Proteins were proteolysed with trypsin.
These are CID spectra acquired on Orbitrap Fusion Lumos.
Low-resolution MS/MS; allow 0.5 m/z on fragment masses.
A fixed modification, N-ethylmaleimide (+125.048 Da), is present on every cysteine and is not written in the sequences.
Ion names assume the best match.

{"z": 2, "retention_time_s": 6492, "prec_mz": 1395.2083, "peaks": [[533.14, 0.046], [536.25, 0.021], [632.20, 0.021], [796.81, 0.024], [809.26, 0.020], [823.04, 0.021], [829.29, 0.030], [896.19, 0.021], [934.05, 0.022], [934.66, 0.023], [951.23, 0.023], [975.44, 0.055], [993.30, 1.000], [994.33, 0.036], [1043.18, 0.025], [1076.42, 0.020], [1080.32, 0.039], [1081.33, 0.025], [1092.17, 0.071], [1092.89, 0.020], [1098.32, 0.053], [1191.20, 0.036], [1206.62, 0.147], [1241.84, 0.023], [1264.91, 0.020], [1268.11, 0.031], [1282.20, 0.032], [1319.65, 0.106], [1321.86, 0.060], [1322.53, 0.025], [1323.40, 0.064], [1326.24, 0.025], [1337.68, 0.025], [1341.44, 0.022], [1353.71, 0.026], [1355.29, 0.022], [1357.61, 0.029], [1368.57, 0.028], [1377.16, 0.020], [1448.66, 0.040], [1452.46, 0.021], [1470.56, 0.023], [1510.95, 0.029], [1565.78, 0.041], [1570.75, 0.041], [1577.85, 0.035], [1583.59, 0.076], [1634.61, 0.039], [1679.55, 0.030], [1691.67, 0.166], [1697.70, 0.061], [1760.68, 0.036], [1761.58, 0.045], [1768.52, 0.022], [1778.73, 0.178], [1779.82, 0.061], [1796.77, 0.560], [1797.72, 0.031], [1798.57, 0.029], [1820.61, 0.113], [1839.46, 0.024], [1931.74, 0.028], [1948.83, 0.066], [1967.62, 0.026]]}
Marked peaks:
  533.14 y5
  632.20 y6
  896.19 y8
  993.30 y9
  1206.62 y11
  1319.65 y12
  1448.66 y13
  1577.85 y14
  1634.61 y15
  1691.67 y16
  1820.61 y17
  1948.83 y18
  1282.20 y24^2
  1098.32 b10
  1341.44 b13
  1470.56 b14
  1583.59 b15
  1697.70 b16
  1796.77 b17
  1931.74 y18-17
  951.23 b9-18
  1080.32 b10-18
  1323.40 b13-18
  1452.46 b14-18
  1679.55 b16-18
  1778.73 b17-18
  994.33 y9+i
  1797.72 b17+i
Suggested sequence: ILGTVDELQEGGEELNVPYTVGETVK
ID confidence: 0.99
Also possible: -
Molecular formula: C122H197N29O45; Mass error: +0.1 ppm; Intensity explained: 74%; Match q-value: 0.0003; Order not fixed by the main ion series: G3-L8, Y19-T20, G22-K26